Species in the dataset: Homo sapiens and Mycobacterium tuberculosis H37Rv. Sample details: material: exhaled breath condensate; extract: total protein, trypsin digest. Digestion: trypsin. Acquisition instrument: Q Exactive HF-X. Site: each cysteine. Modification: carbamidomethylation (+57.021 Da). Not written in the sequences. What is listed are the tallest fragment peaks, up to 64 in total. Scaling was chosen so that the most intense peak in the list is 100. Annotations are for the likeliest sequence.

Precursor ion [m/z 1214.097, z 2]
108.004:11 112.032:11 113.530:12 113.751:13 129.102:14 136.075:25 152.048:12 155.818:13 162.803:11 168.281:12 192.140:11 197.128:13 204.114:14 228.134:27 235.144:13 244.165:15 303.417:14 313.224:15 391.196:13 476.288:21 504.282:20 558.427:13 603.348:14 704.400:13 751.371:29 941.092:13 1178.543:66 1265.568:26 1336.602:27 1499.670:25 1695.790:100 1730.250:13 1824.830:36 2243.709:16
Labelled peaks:
y7 751.371
y12 1178.543
y13 +S 1265.568
y14 +A 1336.602
y15 +Y 1499.670
y17 +PV 1695.790
y18 +E 1824.830
b3 +GGL 228.134
b5 +LY 504.282
b6 +V 603.348
a5 476.288
int PV 197.128
immonium Y 136.075
What it could be:
* GGLLYVEPVYASPGASDAASSYPR - 0.90
Modifications: none
Chemical formula: C109H163N27O36
Intensity explained: 61%
Protein: UPF0182 protein Rv3193c (Rv3193c, P9WFL3)
Species: Mycobacterium tuberculosis
Order not shown by the fragments: G1-L3, L4-Y5, P8-V9, P13-D17, A18-R24